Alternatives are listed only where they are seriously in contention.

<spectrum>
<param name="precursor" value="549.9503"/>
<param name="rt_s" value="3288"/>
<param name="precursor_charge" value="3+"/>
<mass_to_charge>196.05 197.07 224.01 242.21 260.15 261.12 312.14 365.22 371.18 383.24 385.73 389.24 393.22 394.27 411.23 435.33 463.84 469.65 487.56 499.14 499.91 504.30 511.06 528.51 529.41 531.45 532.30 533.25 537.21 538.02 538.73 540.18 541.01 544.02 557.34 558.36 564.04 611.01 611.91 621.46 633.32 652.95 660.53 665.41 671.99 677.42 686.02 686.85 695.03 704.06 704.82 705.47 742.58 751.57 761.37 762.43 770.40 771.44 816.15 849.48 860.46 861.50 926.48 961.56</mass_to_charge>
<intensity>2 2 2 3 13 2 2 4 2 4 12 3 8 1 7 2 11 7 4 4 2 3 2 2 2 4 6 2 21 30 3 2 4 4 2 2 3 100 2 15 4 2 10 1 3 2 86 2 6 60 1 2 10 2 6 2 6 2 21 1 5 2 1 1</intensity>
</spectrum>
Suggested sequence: QLSVFFGVHEDEIK - almost certain
PTMs: none | Molecular formula: C76H114N18O23 | Theoretical neutral mass: 1646.8304 Da | Precursor mass error: -0.8 ppm | Neutral mass: 1646.829 Da | Order not fixed by the main ion series: Q1-L2, I13-K14
Fragment ions:
260.15  y2+
389.24  y3+
504.30  y4+
633.32  y5+
770.40  y6+
385.73  y6++
435.33  y7++
463.84  y8++
537.21  y9++
611.01  y10++
660.53  y11++
704.06  y12++
371.18  y3-H2O+
312.14  b3-NH3+
411.23  b4-NH3+
558.36  b5-NH3+
761.37  b7-H2O+
860.46  b8-H2O+
621.46  b11-H2O++
686.02  b12-H2O++
742.58  b13-H2O++
762.43  b7-H2O+ iso1
771.44  y6+ iso1
861.50  b8-H2O+ iso1

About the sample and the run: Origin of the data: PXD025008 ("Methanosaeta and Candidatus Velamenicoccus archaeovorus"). Experimental condition: run type: fraction series; organism: Methanosaeta and Candidatus Velamenicoccus archaeovorus (enrichment culture); material: cells; medium: methanogenic medium with limonene as carbon source; extract: 10 000 S pellet (10kS cells); fraction: gel slice 02. Digested with trypsin. Tandem mass spectra were obtained on LTQ Orbitrap Velos by means of CID fragmentation. Low-resolution MS/MS; allow 0.5 m/z on fragment masses.